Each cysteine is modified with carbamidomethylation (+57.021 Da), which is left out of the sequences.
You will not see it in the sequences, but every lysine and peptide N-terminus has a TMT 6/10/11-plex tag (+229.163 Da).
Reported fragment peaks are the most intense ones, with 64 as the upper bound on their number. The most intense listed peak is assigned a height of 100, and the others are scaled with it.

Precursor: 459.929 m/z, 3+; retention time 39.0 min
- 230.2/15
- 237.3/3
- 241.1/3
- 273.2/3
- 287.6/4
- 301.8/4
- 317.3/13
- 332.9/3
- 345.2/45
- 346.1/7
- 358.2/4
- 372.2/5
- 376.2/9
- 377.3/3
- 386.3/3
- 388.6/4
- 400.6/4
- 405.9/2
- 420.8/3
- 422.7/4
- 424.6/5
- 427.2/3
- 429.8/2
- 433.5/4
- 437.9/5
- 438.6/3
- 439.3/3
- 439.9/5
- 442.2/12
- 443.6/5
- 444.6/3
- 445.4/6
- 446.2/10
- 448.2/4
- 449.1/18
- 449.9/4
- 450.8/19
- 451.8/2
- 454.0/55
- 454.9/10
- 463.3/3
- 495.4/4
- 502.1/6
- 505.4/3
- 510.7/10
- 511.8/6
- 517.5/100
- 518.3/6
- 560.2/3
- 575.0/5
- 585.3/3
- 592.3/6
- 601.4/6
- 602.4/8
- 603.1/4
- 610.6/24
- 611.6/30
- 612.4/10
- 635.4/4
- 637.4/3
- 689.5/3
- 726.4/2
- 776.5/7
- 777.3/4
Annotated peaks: {"345.2": "y6^2+", "776.5": "b5", "454.0": "p-H2O^3+", "777.3": "b5 isotope"}
Rank 1: ICSVSQISVR
P(correct): 50%
Not ruled out: DTRPSSEK (prob. 25%); something unlisted (prob. 25%)
Different peptides fit this precursor.

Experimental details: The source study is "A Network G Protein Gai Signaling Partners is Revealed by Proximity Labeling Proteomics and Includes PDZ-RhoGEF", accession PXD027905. Sample organism: Homo sapiens. Proteins were digested with trypsin. Tandem mass spectra were obtained on Orbitrap Fusion by means of CID fragmentation. MS2 resolution: low (0.5 m/z tolerance).